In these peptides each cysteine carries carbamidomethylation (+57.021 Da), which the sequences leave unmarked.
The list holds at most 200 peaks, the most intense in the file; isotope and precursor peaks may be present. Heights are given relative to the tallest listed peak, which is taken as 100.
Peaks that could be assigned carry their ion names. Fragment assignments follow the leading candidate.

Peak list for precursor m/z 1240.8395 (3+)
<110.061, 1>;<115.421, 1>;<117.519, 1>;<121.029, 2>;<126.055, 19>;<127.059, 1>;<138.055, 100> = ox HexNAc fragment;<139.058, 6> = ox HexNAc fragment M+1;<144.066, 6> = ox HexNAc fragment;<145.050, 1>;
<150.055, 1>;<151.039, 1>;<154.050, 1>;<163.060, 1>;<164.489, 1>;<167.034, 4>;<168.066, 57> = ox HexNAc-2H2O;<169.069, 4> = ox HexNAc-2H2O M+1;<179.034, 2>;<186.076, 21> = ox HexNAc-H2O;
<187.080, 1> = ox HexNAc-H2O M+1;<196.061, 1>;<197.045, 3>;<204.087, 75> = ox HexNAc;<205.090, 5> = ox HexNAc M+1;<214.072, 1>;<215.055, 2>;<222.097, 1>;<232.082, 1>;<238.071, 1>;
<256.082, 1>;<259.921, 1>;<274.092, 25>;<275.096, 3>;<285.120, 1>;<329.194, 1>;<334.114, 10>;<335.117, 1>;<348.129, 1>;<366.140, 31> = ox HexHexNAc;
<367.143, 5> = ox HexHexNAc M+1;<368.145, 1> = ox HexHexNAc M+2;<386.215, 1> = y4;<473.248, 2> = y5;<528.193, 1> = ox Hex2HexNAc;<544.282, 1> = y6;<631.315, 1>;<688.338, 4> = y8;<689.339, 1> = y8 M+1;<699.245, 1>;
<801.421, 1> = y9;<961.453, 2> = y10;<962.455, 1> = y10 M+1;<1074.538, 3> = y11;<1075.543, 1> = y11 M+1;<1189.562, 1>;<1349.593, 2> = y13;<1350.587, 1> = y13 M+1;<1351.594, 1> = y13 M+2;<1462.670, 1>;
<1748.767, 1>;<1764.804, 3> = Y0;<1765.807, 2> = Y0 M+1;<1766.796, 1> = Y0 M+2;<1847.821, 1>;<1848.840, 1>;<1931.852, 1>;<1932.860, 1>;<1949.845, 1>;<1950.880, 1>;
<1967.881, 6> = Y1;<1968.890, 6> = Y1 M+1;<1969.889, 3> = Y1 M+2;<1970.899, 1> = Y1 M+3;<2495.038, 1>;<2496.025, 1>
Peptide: NSTLCDLCIGSASGPGR carrying about 1956 Da of N-glycan of unsettled composition, strong, 90%

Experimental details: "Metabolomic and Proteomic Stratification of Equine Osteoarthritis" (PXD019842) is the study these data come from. Species of origin: Equus caballus. Digested with trypsin. Mass spectrometer: Q Exactive.